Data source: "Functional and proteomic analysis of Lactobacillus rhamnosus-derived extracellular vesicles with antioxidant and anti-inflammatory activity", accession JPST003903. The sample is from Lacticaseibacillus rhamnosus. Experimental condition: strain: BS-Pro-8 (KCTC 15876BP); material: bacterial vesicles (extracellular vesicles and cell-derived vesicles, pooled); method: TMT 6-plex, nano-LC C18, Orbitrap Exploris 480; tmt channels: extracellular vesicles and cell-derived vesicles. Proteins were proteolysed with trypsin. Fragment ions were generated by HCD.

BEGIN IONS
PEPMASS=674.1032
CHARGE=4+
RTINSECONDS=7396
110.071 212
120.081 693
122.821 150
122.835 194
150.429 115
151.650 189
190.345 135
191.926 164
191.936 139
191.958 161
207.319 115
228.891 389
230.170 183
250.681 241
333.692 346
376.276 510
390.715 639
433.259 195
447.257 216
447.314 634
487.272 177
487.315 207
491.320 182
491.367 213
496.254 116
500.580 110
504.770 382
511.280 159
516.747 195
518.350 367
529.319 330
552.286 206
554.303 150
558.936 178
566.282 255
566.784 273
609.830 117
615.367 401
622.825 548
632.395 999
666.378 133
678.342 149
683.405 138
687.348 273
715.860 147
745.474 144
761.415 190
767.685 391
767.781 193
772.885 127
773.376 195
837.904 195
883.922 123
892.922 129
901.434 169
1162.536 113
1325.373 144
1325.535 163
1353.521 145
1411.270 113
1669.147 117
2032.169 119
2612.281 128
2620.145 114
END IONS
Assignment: [TMT6plex]-LGEHNIDVLEGNEQFINAAK[TMT6plex] plus an aluminium ion in place of three protons (+23.958 Da), site not determined
P(correct): 90%
Next best: none
Protein match: Trypsin (P00761)
Position in protein: 58-77
Neutral mass: 2692.384 Da
Interpreted peaks:
y1 376.276
y2 447.314
y3 518.350
y4 632.395
y5 745.474
b3 529.319
b4 666.378
b4^2+ 333.692
b5^2+ 390.715
b6^2+ 447.257
b7^2+ 516.747
b8^2+ 566.282
b9^2+ 622.825
b10^2+ 687.348
b11^2+ 715.860
b12^2+ 772.885
b14^2+ 901.434
y4-17 615.367
b10-18^2+ 678.342
b14-17^2+ 892.922
imm. H 110.071
imm. F 120.081
cleaved tag 230.170
b8^2+ isotope 566.784